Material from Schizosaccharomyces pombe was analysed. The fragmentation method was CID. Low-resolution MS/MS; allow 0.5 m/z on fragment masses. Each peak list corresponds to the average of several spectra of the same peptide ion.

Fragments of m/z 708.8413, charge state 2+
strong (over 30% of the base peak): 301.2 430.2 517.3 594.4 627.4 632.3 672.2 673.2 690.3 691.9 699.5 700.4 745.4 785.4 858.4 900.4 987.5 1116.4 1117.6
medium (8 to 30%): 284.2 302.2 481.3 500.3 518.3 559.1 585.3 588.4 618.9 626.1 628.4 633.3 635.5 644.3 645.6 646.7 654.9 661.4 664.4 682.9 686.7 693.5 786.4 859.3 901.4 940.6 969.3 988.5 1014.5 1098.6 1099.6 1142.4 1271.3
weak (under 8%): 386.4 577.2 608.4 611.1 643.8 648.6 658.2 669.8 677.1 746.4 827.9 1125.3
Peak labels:
m/z 1116.4: y9
m/z 301.2: b2
m/z 900.4: b7
m/z 517.3: y4
m/z 699.5: parent-H2O^2
m/z 627.4: y10^2
m/z 785.4: b6
m/z 632.3: y5
m/z 745.4: y6
m/z 987.5: y8
m/z 672.2: b5
m/z 1117.6: y9 isotope
m/z 858.4: y7
m/z 430.2: b3
m/z 1099.6: y9-NH3
m/z 633.3: y5 isotope
m/z 786.4: b6 isotope
m/z 988.5: y8 isotope
m/z 559.1: b4 or y9^2
m/z 1098.6: y9-H2O
m/z 518.3: y4 isotope
m/z 901.4: b7 isotope
m/z 1142.4: b9
m/z 500.3: y4-NH3
m/z 644.3: a5
m/z 1014.5: b8
m/z 859.3: y7 isotope
m/z 746.4: y6 isotope
Call: YHEELLDNQQK
ID confidence: very strong, 99%
Theoretical neutral mass: 1415.6681 Da | Bonds covered: 9 of 10